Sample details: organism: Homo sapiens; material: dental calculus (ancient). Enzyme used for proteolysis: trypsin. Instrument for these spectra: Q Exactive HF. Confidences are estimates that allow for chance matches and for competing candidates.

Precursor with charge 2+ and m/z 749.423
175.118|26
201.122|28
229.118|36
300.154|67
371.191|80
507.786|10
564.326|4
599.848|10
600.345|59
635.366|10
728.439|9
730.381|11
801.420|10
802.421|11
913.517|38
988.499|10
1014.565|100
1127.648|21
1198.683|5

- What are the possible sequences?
  DLAAITGQKPQVTR
P(correct): 99%
Not ruled out: none close

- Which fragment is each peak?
  175.118	y1
201.122	a2
229.118	b2
300.154	b3
371.191	b4
507.786	y9^2+
564.326	y10^2+
599.848	y11^2+
600.345	y5
635.366	y12^2+
728.439	y6
913.517	y8
1014.565	y9
1127.648	y10
1198.683	y11

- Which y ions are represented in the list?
  y1, y5, y6, y8, y9, y10, y11 and y12.

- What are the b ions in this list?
  b2, b3 and b4.